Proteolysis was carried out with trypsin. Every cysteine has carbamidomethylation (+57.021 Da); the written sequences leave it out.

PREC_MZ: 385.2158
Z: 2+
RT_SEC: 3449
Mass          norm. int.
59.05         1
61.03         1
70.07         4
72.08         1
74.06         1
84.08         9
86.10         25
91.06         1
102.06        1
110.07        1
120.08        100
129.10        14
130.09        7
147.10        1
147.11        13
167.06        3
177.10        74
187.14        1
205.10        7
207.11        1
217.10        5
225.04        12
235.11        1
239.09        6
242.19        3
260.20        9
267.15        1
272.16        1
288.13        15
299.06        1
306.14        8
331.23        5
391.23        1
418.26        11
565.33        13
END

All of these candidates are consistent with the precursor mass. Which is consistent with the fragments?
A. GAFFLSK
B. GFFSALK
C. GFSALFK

The answer is B. Looking at matched b and y ions, we get 1 for A, 6 for B and 3 for C.

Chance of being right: 99%
Annotation:
- 147.11: y1
- 260.20: y2
- 331.23: y3
- 418.26: y4
- 565.33: y5
- 205.10: b2
- 129.10: y1-18
- 130.09: y1-17
- 242.19: y2-18
- 177.10: a2
- 207.11: int(FS-28)
- 217.10: int(FS-18)
- 235.11: int(FS)
- 272.16: int(SAL)
- 288.13: int(FSA-18)
- 306.14: int(FSA)
- 84.08: immonium K-17
- 86.10: immonium L/I
- 120.08: immonium F